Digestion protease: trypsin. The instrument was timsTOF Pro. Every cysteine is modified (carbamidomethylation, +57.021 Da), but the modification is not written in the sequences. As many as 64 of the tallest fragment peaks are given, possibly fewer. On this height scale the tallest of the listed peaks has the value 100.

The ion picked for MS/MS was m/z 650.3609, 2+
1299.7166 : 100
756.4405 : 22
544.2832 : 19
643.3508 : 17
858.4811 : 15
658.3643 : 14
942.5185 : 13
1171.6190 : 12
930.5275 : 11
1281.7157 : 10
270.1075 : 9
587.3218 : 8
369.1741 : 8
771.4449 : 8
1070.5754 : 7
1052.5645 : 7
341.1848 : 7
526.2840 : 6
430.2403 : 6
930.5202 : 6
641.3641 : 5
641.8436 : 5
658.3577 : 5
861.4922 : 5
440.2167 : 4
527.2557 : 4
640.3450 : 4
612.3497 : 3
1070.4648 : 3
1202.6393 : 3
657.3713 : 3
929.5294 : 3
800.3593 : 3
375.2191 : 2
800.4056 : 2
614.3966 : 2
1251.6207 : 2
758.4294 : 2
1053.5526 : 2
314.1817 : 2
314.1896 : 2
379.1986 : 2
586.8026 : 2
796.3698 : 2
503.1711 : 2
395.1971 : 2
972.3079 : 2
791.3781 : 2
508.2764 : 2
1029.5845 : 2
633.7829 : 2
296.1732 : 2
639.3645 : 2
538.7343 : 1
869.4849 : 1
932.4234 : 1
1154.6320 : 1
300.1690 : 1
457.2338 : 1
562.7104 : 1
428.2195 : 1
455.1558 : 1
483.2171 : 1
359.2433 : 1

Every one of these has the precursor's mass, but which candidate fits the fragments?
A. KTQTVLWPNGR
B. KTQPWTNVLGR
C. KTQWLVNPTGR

C, peptide KTQWLVNPTGR. Matched ions (b and y): 3 for A, 3 for B and 8 for C.

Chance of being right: 0.99
Identified fragments: 341.18 b_3-NH3, 430.24 y_4, 527.26 b_4-NH3, 544.28 b_4, 639.36 b_5-H2O, 640.35 b_5-NH3, 641.84 precursor-NH3++, 643.35 y_6, 657.37 b_5, 756.44 b_6, 942.52 y_8, 1052.56 y_9-H2O, 1053.55 y_9-NH3, 1070.58 y_9, 1171.62 y_10, 1299.72 precursor